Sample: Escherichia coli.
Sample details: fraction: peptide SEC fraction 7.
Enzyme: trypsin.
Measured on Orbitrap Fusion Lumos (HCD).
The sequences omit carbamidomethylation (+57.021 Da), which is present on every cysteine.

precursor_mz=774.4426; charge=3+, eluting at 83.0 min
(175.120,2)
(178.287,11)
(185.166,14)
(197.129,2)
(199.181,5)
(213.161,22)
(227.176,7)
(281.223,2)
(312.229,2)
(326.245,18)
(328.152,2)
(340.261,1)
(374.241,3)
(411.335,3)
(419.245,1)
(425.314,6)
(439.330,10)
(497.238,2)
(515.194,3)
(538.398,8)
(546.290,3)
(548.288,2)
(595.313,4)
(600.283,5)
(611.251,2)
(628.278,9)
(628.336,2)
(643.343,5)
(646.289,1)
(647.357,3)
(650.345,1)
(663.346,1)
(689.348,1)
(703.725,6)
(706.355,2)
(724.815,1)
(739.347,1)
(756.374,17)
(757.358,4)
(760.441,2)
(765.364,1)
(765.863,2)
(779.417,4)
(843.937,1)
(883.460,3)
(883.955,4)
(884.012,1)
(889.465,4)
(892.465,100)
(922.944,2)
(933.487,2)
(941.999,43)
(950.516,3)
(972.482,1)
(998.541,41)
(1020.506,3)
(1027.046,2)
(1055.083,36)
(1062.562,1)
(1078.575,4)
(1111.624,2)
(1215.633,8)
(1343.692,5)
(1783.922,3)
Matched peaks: y1 at 175.120; y3 at 419.245; y4 at 548.288; y5 at 647.357; y6 at 760.441; y7 at 950.516; y8 at 1078.575; y9 at 1215.633; y10 at 1343.692; y12²⁺ at 779.417; y13²⁺ at 843.937; y14 at 1783.922; y14²⁺ at 892.465; y15²⁺ at 941.999; y16²⁺ at 998.541; y17²⁺ at 1055.083; y17³⁺ at 703.725; y18²⁺ at 1111.624; b2 at 213.161; b3 at 326.245; b4 at 439.330; b5 at 538.398; y7-NH3 at 933.487; y10-H2O²⁺ at 663.346; y14-H2O²⁺ at 883.460; y14-NH3²⁺ at 883.955; a2 at 185.166; a4 at 411.335; internal VP at 197.129; internal LI-CO at 199.181; internal LI at 227.176; internal PET at 328.152; internal LII at 340.261; internal PETLQH at 706.355
Best candidate: VLIIVPETLQHQW[Trp->Kynurenin]LVEMLR [90%]
Chemical formula: C107H177N27O28S | Calculated monoisotopic mass: 2320.2977 Da | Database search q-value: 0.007 | Neutral mass: 2320.306 Da | Residues the ladder does not order: T8-L9, M17-L18